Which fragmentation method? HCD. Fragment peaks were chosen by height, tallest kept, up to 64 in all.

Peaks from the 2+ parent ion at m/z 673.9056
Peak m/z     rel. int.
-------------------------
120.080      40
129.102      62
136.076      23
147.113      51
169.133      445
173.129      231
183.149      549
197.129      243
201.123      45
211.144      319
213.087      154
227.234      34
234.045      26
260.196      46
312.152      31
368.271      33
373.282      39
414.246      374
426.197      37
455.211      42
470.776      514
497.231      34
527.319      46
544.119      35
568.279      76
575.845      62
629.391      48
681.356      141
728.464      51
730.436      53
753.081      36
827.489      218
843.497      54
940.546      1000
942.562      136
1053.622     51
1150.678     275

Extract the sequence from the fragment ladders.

Precursor m/z 673.9056, charge 2+, neutral mass 1345.797 Da.

From a start of water plus a proton (19.018), the y ions read from the C-terminal end:
y1 147.113: +128.095 = K
y2 260.196: +113.083 = L/I
y3 373.282: +113.086 = L/I
y 629.391: +256.109 = tentatively Q + Q
y 728.464: +99.073 = V
y 843.497: +115.033 = tentatively D
y 940.546: +97.049 = P
y 1053.622: +113.076 = L/I
y 1150.678: +97.056 = P
MH+ exceeds the last y ion by 196.13, corresponding to perhaps P + V (order unknown)

Combined: [196.13]PLP[115.033]V[256.109]LLK. These steps give only the mass of each gap. Mass does not tell L from I, so L stands for either.

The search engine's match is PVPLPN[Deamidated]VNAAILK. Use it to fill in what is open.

The gap of 196.13 is PV, calculated 196.121.
The gap of 115.033 is N[Deamidated], calculated 115.027.
The gap of 256.109 is NAA, calculated 256.117.
Calculated mass 1345.797 Da; observed 1345.797 Da.

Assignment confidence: 98%
Peak annotations: y9 = 940.546 | int. PL-CO = 183.149 | y9++ = 470.776 | a2 = 169.133 | int. PL = 211.144 | y11 = 1150.678 | b2 = 197.129 | int. PN[Deamidated] = 213.087 | y1-H2O = 129.102 | y11++ = 575.845 | y8 = 843.497 | y1 = 147.113 | y7 = 728.464 | y10 = 1053.622 | y6 = 629.391 | y10++ = 527.319 | y2 = 260.196 | y3 = 373.282 | int. PN[Deamidated]VN = 426.197 | int. PN[Deamidated]VNA = 497.231